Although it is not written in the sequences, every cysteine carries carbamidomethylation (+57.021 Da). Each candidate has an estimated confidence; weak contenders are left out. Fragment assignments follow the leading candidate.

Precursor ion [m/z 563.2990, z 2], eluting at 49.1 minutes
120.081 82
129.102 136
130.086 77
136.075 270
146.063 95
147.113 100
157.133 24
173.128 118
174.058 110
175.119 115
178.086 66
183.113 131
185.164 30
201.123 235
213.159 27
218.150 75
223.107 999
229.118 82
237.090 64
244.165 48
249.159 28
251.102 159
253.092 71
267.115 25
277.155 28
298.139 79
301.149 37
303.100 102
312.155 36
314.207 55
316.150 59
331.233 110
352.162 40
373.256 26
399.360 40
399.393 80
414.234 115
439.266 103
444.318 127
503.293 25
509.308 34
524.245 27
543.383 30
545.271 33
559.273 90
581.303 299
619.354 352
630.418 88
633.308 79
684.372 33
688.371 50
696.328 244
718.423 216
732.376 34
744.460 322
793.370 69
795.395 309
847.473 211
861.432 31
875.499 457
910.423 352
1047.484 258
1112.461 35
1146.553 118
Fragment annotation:
mz,ion
129.102,y1-18
130.086,y1-17
136.075,imm. Y
147.113,y1
201.123,y2-17
218.150,y2
223.107,a2
251.102,b2
301.149,int. NSV
314.207,y3-17
331.233,y3
414.234,int. NSVL
444.318,y4
543.383,y5
630.418,y6
744.460,y7
875.499,y8
Matches:
1. SYMNSVLLAK (prob. 0.99)
Mods: none
Cleavages seen: 8 of 9
Residues whose order the peaks leave open: S1-Y2

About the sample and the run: Sample organism: Schistosoma mansoni. Proteins were subjected to digestion with trypsin. Instrument used: Q Exactive HF.